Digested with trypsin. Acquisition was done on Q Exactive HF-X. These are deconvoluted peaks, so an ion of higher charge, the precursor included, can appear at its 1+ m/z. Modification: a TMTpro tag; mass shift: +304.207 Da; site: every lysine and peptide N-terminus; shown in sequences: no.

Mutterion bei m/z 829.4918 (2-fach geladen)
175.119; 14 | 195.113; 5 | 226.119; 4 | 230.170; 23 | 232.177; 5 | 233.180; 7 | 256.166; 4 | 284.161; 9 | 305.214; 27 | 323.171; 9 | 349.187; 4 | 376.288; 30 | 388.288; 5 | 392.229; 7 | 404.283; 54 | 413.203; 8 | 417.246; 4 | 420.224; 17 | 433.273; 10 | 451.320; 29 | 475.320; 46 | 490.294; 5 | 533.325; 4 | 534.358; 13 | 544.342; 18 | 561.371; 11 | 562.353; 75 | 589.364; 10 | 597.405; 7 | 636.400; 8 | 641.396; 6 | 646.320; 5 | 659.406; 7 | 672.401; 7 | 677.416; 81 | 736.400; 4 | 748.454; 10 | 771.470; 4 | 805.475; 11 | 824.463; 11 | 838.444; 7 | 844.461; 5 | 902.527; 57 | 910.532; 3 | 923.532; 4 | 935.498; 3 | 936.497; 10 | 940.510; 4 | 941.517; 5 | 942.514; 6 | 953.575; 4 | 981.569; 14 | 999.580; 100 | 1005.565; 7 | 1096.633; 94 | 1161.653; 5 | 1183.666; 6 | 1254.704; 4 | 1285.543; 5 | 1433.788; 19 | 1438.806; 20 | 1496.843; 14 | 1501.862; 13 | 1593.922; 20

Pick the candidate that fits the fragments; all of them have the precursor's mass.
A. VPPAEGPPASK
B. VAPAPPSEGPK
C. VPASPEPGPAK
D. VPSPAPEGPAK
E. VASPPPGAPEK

E, peptide VASPPPGAPEK.

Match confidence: 99%
Fragment ions:
- 195.113: int. PP
- 226.119: int. PGA
- 305.214: tag ion
- 323.171: int. PPGA
- 349.187: int. PPPG
- 376.288: a1
- 404.283: b1
- 420.224: int. PPPGA
- 451.320: y1
- 475.320: b2
- 534.358: a3
- 544.342: b3-18
- 562.353: b3
- 641.396: b4-18
- 659.406: b4
- 677.416: y3
- 748.454: y4
- 805.475: y5
- 902.527: y6
- 910.532: b7
- 953.575: a8
- 981.569: b8
- 999.580: y7
- 1096.633: y8
- 1183.666: y9
- 1254.704: y10